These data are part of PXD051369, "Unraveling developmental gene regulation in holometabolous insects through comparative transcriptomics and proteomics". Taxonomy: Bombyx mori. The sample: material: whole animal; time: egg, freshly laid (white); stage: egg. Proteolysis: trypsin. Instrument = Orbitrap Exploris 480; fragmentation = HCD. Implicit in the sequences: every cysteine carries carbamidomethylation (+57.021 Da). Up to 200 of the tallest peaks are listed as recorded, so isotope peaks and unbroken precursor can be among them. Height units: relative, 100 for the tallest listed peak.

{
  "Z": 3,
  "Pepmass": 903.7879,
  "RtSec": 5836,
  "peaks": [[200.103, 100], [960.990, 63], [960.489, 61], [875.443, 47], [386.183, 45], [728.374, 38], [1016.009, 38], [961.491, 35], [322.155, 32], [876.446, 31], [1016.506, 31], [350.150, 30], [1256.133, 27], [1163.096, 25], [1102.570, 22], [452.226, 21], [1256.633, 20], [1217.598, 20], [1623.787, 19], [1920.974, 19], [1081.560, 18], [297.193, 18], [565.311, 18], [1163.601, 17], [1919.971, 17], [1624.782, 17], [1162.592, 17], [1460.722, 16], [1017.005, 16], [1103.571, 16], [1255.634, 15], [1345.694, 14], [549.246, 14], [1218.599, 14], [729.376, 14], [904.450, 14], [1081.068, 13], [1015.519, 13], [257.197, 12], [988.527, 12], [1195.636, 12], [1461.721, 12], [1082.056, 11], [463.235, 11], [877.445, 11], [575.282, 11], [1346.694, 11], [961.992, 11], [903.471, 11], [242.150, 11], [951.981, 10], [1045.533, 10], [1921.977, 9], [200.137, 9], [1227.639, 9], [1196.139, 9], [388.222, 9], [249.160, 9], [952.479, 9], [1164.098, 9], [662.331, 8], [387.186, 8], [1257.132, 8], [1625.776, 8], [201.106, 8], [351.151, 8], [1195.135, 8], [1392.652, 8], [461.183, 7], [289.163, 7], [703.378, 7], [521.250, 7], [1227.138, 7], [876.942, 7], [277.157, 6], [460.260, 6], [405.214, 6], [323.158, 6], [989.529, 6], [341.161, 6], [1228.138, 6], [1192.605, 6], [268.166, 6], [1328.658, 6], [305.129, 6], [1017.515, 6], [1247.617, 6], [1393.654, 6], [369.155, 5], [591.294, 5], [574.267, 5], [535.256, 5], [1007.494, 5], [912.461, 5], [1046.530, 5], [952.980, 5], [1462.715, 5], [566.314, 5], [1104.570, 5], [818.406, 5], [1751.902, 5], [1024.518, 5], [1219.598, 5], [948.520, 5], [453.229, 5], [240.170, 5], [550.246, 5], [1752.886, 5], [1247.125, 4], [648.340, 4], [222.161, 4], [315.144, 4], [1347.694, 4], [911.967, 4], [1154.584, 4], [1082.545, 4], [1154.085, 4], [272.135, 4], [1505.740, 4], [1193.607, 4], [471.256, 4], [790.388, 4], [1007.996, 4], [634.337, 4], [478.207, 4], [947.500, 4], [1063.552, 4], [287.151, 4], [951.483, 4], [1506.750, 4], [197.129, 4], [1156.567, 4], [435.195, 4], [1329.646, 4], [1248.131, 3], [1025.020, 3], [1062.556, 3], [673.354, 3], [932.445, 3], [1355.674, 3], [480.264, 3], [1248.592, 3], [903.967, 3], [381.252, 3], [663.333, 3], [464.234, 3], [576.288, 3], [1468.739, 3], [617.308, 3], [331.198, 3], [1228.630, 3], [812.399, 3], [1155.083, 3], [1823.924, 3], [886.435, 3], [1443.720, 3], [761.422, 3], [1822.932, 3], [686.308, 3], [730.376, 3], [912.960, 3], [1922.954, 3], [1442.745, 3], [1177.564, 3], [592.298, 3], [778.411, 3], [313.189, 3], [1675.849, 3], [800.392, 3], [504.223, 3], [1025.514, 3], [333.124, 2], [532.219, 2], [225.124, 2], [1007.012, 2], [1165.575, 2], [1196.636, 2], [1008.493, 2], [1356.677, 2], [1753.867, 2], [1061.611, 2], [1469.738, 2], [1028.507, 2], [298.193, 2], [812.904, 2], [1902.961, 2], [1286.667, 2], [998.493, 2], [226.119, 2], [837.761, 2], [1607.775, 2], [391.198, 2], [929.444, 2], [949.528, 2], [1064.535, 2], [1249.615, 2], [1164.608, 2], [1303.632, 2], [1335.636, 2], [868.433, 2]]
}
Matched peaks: 289.163 [y2], 452.226 [y3], 565.311 [y4], 728.374 [y5], 875.443 [y6], 988.527 [y7], 1102.570 [y8], 1217.598 [y9], 1345.694 [y10], 673.354 [y10++], 1460.722 [y11], 1623.787 [y12], 812.399 [y12++], 1822.932 [y14], 911.967 [y14++], 1919.971 [y15], 960.489 [y15++], 1024.518 [y16++], 1081.068 [y17++], 1162.592 [y18++], 1255.634 [y19++], 200.103 [b2], 386.183 [b3], 549.246 [b4], 662.331 [b5], 790.388 [b6], 1607.775 [b13], 272.135 [y2-NH3], 435.195 [y3-NH3], 1328.658 [y10-NH3], 951.483 [y15-H2O++], 951.981 [y15-NH3++], 1015.519 [y16-H2O++], 1016.009 [y16-NH3++], 1154.085 [y18-NH3++], 1247.125 [y19-NH3++], 369.155 [b3-NH3], 532.219 [b4-NH3], 521.250 [a4], 634.337 [a5], 226.119 [internal QP], 242.150 [internal LQ], 249.160 [internal YL-CO], 277.157 [internal YL], 287.151 [internal QW-CO], 297.193 [internal PAK], 315.144 [internal QW], 322.155 [internal WY-CO], 350.150 [internal WY], 391.198 [internal IYN], 405.214 [internal YLQ], 460.260 [internal PAKY], 463.235 [internal WYL], 471.256 [internal KDNL], 478.207 [internal QWY], 575.282 [internal PAKYD], 591.294 [internal QWYL], 703.378 [internal PAKYDK], 201.106 [b2 isotope], 298.193 [internal PAK isotope], 323.158 [internal WY-CO isotope], 351.151 [internal WY isotope], 387.186 [b3 isotope], 453.229 [y3 isotope], 550.246 [b4 isotope], 566.314 [y4 isotope], 576.288 [internal PAKYD isotope], 592.298 [internal QWYL isotope], 663.333 [b5 isotope], 729.376 [y5 isotope], 730.376 [y5 2nd isotope], 812.904 [y12++ isotope], 876.446 [y6 isotope], 877.445 [y6 2nd isotope], 912.461 [y14++ isotope], 912.960 [y14++ 2nd isotope], 952.479 [y15-NH3++ isotope], 952.980 [y15-NH3++ 2nd isotope], 960.990 [y15++ isotope], 961.491 [y15++ 2nd isotope], 961.992 [y15++ 3rd isotope], 989.529 [y7 isotope], 1016.506 [y16-NH3++ isotope], 1017.005 [y16-NH3++ 2nd isotope], 1017.515 [y16-NH3++ 3rd isotope], 1025.020 [y16++ isotope], 1025.514 [y16++ 2nd isotope], 1103.571 [y8 isotope], 1104.570 [y8 2nd isotope], 1154.584 [y18-NH3++ isotope], 1155.083 [y18-NH3++ 2nd isotope], 1163.096 [y18++ isotope], 1163.601 [y18++ 2nd isotope], 1164.098 [y18++ 3rd isotope], 1218.599 [y9 isotope], 1219.598 [y9 2nd isotope], 1247.617 [y19-NH3++ isotope], 1256.133 [y19++ isotope], 1256.633 [y19++ 2nd isotope], 1257.132 [y19++ 3rd isotope], 1346.694 [y10 isotope], 1347.694 [y10 2nd isotope], 1461.721 [y11 isotope], 1462.715 [y11 2nd isotope], 1624.782 [y12 isotope], 1625.776 [y12 2nd isotope], 1823.924 [y14 isotope], 1920.974 [y15 isotope], 1921.977 [y15 2nd isotope]
Putative peptide: AQWYLQPAKYDKDNLFYIYNR, probability 99%
Modifications: none
Chemical formula: C129H181N31O34
Theoretical neutral mass: 2708.3387 Da
Cleavages seen: 17 of 20
Looks chimeric with: KKPVALLM(ox)HGLLGSADDWLLM(ox)GPSK (3+, m/z 903.82): 257.197 [b2], 331.198 [y3], 388.222 [y4], 535.256 [y5], 648.340 [y6], 761.422 [y7], 947.500 [y8], 1177.564 [y10], 1248.592 [y11], 1335.636 [y12], 1392.652 [y13], 1505.740 [y14], 1675.849 [y16]